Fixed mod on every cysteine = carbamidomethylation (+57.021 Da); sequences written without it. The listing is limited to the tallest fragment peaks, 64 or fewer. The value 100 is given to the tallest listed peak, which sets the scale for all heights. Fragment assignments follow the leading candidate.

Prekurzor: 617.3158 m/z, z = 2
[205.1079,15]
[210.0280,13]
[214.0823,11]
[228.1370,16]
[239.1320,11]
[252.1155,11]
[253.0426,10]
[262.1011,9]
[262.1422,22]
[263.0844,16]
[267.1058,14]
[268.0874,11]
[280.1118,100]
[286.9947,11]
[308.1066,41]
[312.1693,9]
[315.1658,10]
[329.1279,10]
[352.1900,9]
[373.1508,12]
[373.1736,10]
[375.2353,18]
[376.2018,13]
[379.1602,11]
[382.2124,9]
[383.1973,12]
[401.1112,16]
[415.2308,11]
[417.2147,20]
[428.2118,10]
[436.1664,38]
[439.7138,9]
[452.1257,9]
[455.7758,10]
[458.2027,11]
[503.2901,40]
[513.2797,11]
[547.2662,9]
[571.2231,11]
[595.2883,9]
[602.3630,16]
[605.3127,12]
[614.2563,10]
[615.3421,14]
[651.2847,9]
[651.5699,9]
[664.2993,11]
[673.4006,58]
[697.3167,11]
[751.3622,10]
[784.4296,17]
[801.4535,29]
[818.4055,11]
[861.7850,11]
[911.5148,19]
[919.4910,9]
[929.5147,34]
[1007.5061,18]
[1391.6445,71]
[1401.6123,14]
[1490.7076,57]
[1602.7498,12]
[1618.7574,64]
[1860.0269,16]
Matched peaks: 605.3127 is y5, 818.4055 is y8 +GGV, 228.1370 is b2 +LN, 315.1658 is b3 +S
Best hit: LNSTGGVIEGMR (confidence 0.90)
PTMs: none | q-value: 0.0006 | Neutral mass: 1232.617 Da

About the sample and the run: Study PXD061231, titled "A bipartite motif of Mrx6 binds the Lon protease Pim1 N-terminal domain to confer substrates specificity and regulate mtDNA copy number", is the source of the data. The analysed material came from Saccharomyces cerevisiae. Protease used: trypsin. The instrument in this experiment was impact II. The peak lists were processed by MaxQuant, which moves fragments of known charge to their 1+ m/z.